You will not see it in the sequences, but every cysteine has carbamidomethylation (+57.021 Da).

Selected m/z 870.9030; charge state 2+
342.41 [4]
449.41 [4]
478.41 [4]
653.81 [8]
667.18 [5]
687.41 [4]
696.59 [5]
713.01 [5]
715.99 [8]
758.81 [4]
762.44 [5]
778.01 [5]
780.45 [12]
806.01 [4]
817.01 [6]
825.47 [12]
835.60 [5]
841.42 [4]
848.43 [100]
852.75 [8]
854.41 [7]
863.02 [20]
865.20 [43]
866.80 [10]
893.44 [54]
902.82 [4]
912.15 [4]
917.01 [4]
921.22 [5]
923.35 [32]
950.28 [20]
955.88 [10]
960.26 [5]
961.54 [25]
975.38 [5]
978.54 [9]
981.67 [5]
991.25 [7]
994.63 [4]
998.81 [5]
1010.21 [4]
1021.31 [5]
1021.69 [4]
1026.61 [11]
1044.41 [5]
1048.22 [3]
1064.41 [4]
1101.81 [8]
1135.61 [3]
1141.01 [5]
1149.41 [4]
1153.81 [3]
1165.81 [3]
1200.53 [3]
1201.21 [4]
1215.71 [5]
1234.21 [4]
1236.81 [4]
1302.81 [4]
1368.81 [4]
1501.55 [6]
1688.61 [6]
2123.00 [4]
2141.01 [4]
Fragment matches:
848.43  y7
961.54  y8 +I
667.18  b5
780.45  b6 +I
893.44  b7 +I
1215.71  b10 +PPQ
762.44  b6-H2O
Match: GMEYWIIPPQSPHW, confident, 98%
Elemental formula: C84H113N19O20S
Calculated monoisotopic mass: 1739.8130 Da
Share of listed intensity explained: 34%
Backbone bonds with an ion: 4 of 13
Protein match: Outer membrane efflux protein domain-containing protein (dnm_097570, A0A975BXS8)
Position in protein: 689-702
Organism: Desulfonema magnum
Observed mass: 1739.791 Da

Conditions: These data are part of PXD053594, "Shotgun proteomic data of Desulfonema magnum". This sample is of Desulfonema magnum str. Montpellier origin. Recorded for this sample: material: cells; medium: succinate; extract: whole-cell lysate, in-solution tryptic digest (shotgun). The proteins were cleaved with trypsin. Instrument = Bruker Daltonics amaZon series. Expect fragment mass errors of up to 0.5 m/z.